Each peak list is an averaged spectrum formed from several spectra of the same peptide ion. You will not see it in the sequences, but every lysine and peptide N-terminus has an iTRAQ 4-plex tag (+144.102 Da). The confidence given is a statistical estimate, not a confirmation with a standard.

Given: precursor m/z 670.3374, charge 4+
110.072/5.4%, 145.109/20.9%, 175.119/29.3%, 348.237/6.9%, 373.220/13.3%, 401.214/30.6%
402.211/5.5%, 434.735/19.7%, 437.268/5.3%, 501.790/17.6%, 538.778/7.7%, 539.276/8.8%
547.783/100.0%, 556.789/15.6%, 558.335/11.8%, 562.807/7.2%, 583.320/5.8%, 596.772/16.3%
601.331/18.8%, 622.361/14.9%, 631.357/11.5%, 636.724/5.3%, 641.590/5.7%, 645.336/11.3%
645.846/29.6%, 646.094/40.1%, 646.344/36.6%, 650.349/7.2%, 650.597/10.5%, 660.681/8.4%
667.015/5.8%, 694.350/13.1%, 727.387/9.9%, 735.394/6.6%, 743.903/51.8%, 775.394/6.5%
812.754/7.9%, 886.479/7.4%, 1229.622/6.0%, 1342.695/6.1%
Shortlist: {"IDLDKELQQDPEERLS[Phospho]PER": 0.99}
Calculated monoisotopic mass: 2677.3204 Da | Bonds covered: 9 of 18 | Source protein: Serine/threonine-protein phosphatase 4 regulatory subunit 1 (Ppp4r1, Q8K2V1) | Residues: 467-485 | Order not shown by the fragments: I1-D2, L3-D4, Q9-D10, P11-S16, P17-E18
Peaks accounted for: 145.109: whole tag | 175.119: y1 | 373.220: b2 | 401.214: y3 | 402.211: y3 13C | 434.735: y7-H3PO4^2+ | 437.268: b5^2+ | 501.790: b6^2+ | 547.783: y9-H3PO4^2+ | 558.335: b7^2+ | 583.320: b4-H2O | 596.772: y9^2+ | 601.331: b4 | 622.361: b8^2+ | 645.846: p-H3PO4^4+ | 646.094: p-H3PO4^4+ 13C | 646.344: p-H3PO4^4+ 13C2 | 735.394: b10-NH3^2+ | 743.903: b10^2+

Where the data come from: Taxon: Mus musculus. Fragmentation by HCD.